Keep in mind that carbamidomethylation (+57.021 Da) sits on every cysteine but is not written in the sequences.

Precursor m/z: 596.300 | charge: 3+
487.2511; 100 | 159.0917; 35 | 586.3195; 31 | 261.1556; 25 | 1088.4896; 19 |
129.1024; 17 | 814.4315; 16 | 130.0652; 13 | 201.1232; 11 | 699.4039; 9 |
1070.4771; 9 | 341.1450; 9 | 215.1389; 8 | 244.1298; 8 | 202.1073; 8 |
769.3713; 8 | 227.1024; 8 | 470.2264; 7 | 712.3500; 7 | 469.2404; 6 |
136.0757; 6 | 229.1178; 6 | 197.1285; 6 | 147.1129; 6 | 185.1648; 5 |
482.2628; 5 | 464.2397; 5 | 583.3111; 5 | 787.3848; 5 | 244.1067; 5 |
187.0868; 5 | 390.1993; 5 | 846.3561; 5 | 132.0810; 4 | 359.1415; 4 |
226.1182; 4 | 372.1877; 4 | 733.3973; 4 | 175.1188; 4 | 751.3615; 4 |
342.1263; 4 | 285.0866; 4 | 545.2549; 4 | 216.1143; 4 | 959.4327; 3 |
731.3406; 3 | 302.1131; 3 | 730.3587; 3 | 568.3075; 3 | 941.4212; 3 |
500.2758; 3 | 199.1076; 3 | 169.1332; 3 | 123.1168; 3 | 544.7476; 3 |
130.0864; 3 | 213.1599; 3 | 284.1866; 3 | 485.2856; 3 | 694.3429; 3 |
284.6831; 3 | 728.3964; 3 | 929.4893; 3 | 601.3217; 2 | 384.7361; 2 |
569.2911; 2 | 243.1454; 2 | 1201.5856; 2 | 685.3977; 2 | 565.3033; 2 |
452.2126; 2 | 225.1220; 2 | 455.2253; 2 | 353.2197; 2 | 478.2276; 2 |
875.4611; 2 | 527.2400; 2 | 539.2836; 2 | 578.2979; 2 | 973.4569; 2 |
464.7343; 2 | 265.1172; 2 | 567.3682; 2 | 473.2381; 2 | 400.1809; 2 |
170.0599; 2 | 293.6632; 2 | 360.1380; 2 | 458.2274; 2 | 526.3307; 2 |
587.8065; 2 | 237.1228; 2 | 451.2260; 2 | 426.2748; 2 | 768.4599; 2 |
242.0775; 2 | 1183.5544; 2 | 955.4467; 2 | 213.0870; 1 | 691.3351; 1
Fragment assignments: 147.1129 -> y1 +K, 261.1556 -> y2 +N, 390.1993 -> y3 +E, 487.2511 -> y4 +P, 244.1298 -> y4^2+, 586.3195 -> y5 +V, 293.6632 -> y5^2+, 699.4039 -> y6 +I, 814.4315 -> y7 +D, 500.2758 -> b4, 601.3217 -> b5 +T, 730.3587 -> b6 +E, 787.3848 -> b7 +G, 973.4569 -> b8 +W, 1088.4896 -> b9 +D, 544.7476 -> b9^2+, 1201.5856 -> b10 +I, 129.1024 -> y1-18, 130.0864 -> y1-17, 243.1454 -> y2-18, 372.1877 -> y3-18, 187.0868 -> y3-17^2+, 469.2404 -> y4-18, 470.2264 -> y4-17, 568.3075 -> y5-18, 569.2911 -> y5-17, 225.1220 -> b2-18, 353.2197 -> b3-18, 482.2628 -> b4-18, 583.3111 -> b5-18, 712.3500 -> b6-18, 769.3713 -> b7-18, 955.4467 -> b8-18, 478.2276 -> b8-18^2+, 1070.4771 -> b9-18, 1183.5544 -> b10-18, 215.1389 -> a2, 169.1332 -> internal VP-28, 185.1648 -> internal IV-28, 197.1285 -> internal VP, 199.1076 -> internal PE-28, 201.1232 -> internal DI-28, 213.1599 -> internal IV, 216.1143 -> internal GW-28, 227.1024 -> internal PE, 229.1178 -> internal DI, 244.1067 -> internal GW, 302.1131 -> internal WD, 341.1450 -> internal PEN, 360.1380 -> internal ETE, 159.0917 -> immonium W
Ranked matches:
  ELKETEGWDIVPENK (99%)
Modifications: none
Chemical formula: C79H123N19O28
Calculated mass: 1785.8785 Da
Share of listed intensity explained: 75%
Backbone bonds with an ion: 11 of 14
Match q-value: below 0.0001
Residues the ladder does not order: E1-E4

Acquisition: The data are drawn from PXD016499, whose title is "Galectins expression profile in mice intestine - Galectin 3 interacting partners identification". The analysed material came from Mus musculus. The sample: strain: C57BL/6; material: jejunum enterocytes. Digest: trypsin. Fragmentation: HCD.